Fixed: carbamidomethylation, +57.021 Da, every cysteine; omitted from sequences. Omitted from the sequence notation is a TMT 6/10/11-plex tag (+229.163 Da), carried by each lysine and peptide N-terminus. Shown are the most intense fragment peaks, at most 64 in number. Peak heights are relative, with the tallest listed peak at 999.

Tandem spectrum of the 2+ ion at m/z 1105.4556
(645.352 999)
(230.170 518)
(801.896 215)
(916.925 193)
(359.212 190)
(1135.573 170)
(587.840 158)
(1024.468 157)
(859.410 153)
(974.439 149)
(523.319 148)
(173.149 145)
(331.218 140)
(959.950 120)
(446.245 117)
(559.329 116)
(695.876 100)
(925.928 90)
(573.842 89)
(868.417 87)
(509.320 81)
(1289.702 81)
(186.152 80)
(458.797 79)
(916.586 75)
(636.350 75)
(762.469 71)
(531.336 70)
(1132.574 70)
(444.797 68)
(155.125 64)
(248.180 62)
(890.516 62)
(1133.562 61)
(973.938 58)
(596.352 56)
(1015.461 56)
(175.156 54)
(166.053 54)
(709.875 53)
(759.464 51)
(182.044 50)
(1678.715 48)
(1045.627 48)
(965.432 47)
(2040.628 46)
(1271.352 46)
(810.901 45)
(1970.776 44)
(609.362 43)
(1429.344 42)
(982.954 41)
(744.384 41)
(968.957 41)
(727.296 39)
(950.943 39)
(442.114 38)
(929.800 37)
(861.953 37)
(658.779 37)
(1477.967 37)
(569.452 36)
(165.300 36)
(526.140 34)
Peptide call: ESLKEEDES(+79.97)DDDNM(+15.99)
Confidence in the match: 99%
Could also be: none
Modified residues: phosphorylation on S9 and oxidation on M14; Calculated monoisotopic mass: 2208.9023 Da; Explained intensity: 50%; Bonds covered: 8 of 13; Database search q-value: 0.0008; Protein: Proteasome subunit alpha type-3 (PSMA3, P25788); Position in protein: 242-255; Measured neutral mass: 2208.897 Da; Order taken from the database: E6-D7, S9-N13
Annotation: 166.053 is y1 | 230.170 is cleaved tag | 331.218 is a1 | 359.212 is b1 | 446.245 is b2 | 531.336 is a3 | 559.329 is b3 | 636.350 is b7-H2O²⁺ | 645.352 is b7²⁺ | 709.875 is b8²⁺ | 744.384 is b9-H3PO4²⁺ | 801.896 is b10-H3PO4²⁺ | 859.410 is b11-H3PO4²⁺ | 916.586 is b4 | 916.925 is b12-H3PO4²⁺ | 973.938 is b13-H3PO4²⁺ | 1045.627 is b5 | 1289.702 is b7

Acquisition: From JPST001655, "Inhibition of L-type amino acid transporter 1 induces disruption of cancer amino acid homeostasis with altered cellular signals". Source organism: Homo sapiens. Sample conditions: material: biliary tract cancer cells; strain: KKU-100; time: 15 min; extract: Fe(III)-IMAC phosphopeptide enrichment. Protein digestion was performed with trypsin. Mass spectrometer: Q Exactive.